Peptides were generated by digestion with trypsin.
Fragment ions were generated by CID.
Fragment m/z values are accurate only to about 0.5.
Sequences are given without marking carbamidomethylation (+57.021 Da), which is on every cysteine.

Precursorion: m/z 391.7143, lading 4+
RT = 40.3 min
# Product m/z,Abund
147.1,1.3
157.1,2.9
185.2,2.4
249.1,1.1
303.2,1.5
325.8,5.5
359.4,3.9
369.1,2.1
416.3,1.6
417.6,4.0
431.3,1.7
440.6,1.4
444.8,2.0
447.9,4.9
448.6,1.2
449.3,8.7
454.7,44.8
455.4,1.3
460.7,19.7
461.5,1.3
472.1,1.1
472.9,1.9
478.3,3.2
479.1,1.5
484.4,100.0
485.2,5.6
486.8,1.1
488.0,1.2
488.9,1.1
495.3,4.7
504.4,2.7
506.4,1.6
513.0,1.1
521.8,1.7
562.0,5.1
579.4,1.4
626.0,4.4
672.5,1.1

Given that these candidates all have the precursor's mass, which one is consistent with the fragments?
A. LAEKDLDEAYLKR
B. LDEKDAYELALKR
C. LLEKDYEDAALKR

A, peptide LAEKDLDEAYLKR. Matches (b and y ions) = 12 for A, 5 for B and 4 for C.

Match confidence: 0.99
Ions assigned: b2 = 185.2, y5 2+ = 325.8, y7 2+ = 447.9, y11-H2O 3+ = 454.7, y11 3+ = 460.7, y12 3+ or b9-H2O 2+ = 484.4, y8-H2O 2+ = 495.3, y8 2+ = 504.4, y9 2+ = 562.0, y10 2+ = 626.0